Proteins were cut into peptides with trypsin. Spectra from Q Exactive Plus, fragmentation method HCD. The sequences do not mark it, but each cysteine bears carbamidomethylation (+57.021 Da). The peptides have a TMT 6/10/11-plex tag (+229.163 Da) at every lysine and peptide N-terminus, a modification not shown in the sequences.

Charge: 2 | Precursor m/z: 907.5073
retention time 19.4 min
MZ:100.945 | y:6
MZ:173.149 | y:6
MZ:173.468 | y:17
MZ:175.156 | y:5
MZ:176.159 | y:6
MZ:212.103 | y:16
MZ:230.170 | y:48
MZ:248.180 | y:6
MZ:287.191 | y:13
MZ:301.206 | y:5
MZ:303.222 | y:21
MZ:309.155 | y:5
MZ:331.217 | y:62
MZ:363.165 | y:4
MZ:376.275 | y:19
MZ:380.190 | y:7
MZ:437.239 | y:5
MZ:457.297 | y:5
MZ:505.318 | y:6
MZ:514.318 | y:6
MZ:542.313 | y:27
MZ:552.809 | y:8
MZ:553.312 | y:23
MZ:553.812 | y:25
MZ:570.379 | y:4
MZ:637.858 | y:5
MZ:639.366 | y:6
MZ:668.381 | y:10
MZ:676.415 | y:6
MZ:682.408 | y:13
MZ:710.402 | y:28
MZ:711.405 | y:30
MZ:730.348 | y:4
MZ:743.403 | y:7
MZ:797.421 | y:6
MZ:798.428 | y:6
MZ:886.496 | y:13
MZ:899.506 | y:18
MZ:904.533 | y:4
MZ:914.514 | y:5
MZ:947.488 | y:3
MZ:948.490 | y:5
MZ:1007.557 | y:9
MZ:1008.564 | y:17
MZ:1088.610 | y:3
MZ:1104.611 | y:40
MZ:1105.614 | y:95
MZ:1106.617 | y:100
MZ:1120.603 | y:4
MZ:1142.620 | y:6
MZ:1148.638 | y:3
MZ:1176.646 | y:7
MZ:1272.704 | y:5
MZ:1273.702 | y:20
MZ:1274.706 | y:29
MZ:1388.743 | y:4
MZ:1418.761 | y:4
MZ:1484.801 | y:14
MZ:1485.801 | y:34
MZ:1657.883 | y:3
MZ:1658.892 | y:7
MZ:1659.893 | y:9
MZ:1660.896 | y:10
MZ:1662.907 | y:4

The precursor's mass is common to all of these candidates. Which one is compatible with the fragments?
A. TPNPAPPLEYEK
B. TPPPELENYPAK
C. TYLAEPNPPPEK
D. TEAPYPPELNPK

Answer: A
Matching b and y ions: 12 for A, 2 for B, 4 for C and 2 for D.

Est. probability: 99%
Peaks accounted for: 331.217 (b1) | 230.170 (cleaved tag) | 1104.611 (y7) | 710.402 (b5) | 542.313 (b3) | 303.222 (a1) | 376.275 (y1) | 886.496 (b7-18) | 682.408 (a5) | 668.381 (y3) | 1007.557 (y6) | 552.809 (y7^2) | 380.190 (int(PNPA)) | 505.318 (y2) | 514.318 (a3) | 639.366 (b4) | 797.421 (y4) | 1272.704 (y9) | 437.239 (int(PPLE)) | 309.155 (int(PNP))